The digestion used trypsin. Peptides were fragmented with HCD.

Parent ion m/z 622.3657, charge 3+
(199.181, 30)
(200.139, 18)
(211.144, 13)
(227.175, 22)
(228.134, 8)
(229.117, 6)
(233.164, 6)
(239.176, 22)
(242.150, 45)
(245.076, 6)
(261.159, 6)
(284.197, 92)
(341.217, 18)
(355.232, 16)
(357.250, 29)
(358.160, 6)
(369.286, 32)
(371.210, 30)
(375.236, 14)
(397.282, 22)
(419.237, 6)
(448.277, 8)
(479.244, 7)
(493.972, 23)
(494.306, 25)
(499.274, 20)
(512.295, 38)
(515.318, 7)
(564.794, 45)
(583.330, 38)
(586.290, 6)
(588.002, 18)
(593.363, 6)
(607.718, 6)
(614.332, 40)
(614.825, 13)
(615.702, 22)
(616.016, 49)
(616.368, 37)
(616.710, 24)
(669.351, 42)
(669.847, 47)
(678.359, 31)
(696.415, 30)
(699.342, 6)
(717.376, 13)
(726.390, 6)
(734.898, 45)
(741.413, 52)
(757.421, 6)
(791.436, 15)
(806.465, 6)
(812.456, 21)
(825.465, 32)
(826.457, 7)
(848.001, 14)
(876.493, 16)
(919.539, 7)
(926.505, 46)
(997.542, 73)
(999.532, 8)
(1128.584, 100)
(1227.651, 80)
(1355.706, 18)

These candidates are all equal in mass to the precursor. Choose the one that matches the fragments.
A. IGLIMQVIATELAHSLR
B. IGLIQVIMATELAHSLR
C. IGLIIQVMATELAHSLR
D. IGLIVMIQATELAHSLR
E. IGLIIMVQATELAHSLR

The answer is C. b and y ions that find a matching peak: 14 for A, 16 for B, 19 for C, 14 for D and 16 for E.

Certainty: 0.99
Peak assignments: y3+ at 375.236, y4+ at 512.295, y5+ at 583.330, y6+ at 696.415, y7+ at 825.465, y8+ at 926.505, y9+ at 997.542, y9++ at 499.274, y10+ at 1128.584, y10++ at 564.794, y11+ at 1227.651, y11++ at 614.332, y12+ at 1355.706, y12++ at 678.359, y13++ at 734.898, y14++ at 791.436, y16++ at 876.493, b3+ at 284.197, b4+ at 397.282, y12-H2O++ at 669.351, y12-NH3++ at 669.847, y13-NH3++ at 726.390, a4+ at 369.286, internal LI-CO at 199.181, internal QV-CO at 200.139, internal LI at 227.175, internal QV at 228.134, internal IQ at 242.150, internal IQV at 341.217, internal IIQ at 355.232